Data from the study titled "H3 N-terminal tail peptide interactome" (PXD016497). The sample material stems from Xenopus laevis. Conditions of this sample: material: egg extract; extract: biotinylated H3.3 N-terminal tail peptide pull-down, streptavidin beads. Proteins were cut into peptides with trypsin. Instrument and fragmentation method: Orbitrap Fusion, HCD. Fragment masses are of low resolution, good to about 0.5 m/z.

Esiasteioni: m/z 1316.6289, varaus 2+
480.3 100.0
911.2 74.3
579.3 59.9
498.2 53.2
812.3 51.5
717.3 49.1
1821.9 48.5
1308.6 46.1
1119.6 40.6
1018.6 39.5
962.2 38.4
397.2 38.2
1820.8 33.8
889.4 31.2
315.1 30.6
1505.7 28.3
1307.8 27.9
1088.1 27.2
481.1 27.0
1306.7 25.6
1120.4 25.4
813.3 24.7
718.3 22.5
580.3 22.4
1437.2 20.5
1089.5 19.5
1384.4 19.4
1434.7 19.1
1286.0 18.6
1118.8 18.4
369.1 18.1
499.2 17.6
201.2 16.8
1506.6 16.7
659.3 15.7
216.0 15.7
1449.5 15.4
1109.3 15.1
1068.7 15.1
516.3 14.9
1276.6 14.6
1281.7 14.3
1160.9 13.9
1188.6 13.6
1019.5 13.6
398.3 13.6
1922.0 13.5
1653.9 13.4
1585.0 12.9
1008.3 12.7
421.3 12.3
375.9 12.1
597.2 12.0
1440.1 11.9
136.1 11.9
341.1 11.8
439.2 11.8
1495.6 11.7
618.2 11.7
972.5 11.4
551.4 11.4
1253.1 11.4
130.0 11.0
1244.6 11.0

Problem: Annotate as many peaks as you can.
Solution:
mz,ion
618.2,y4
717.3,y5
889.4,y7
1119.6,y9
1434.7,y12
1505.7,y13
1820.8,y16
911.2,y16^2
1922.0,y17
1118.8,y20^2
397.2,b4
498.2,b5
597.2,b6
812.3,b8
130.0,y1-NH3
480.3,b5-H2O
579.3,b6-H2O
1495.6,b15-H2O
369.1,a4
1018.6,y8 or y18^2
1307.8,parent-H2O^2
398.3,b4 isotope
499.2,b5 isotope
718.3,y5 isotope
813.3,b8 isotope
1506.6,y13 isotope

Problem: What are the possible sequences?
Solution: {"[Gln->pyro-Glu]-QDAVTVNTPAFAESVTEGDVRWEK": 0.99}

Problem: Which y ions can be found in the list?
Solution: y4, y5, y7, y9, y12, y13, y16, y17 and y20.

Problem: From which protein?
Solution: Dihydrolipoyllysine-residue succinyltransferase component of 2-oxoglutarate dehydrogenase complex, mitochondrial (dlst.L, A0A8J0TJJ4), residues 67 to 90 (not unique: other genes encoding it, 2).

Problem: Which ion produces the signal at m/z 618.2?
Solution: That's y4 at m/z 618.2, in other words the last 4 residues (RWEK), charge 1+.